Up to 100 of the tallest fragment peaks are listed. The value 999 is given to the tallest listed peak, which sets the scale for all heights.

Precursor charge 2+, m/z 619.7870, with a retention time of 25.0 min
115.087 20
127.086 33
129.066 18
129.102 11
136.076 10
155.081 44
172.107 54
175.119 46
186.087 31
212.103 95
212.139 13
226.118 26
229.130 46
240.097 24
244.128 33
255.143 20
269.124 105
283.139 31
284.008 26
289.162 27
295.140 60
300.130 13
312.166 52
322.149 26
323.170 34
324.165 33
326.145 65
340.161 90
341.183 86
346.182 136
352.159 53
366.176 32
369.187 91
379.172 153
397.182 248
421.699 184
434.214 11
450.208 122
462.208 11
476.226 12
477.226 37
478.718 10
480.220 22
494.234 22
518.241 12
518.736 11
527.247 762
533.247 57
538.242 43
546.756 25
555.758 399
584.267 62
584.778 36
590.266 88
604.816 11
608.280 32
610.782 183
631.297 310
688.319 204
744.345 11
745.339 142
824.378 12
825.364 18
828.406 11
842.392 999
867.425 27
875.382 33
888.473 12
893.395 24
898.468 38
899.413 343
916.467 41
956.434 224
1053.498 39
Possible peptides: {"AGGPGGPGGPGMGNR": "near certain"}
PTMs: none | Protein: Small ribosomal subunit protein uS5 (RPS2, P15880) | Location: 8-22 | Species: Homo sapiens | Residues the ladder does not order: P10-G11
Fragment annotation:
| m/z | ion |
|---|---|
| 175.119 | y1 |
| 289.162 | y2 |
| 346.182 | y3 |
| 477.226 | y4 |
| 631.297 | y6 |
| 688.319 | y7 |
| 745.339 | y8 |
| 842.392 | y9 |
| 421.699 | y9(2+) |
| 899.413 | y10 |
| 450.208 | y10(2+) |
| 956.434 | y11 |
| 478.718 | y11(2+) |
| 527.247 | y12(2+) |
| 555.758 | y13(2+) |
| 584.267 | y14(2+) |
| 129.066 | b2 |
| 186.087 | b3 |
| 283.139 | b4 |
| 340.161 | b5 |
| 397.182 | b6 |
| 494.234 | b7 |
| 608.280 | b9 |
| 893.395 | b12 |
| 825.364 | y9-NH3 |
| 518.736 | y12-NH3(2+) |
| 322.149 | b5-H2O |
| 379.172 | b6-H2O |
| 476.226 | b7-H2O |
| 533.247 | b8-H2O |
| 590.266 | b9-H2O |
| 744.345 | b11-H2O |
| 875.382 | b12-H2O |
| 255.143 | a4 |
| 312.166 | a5 |
| 369.187 | a6 |
| 610.782 | precursor-H2O(2+) |
| 127.086 | internal GP-CO |
| 155.081 | internal GP |
| 212.103 | internal GGP |
| 269.124 | internal GGPG |
| 366.176 | internal PGGPG |

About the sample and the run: Derived from Homo sapiens. Which fragmentation method? HCD.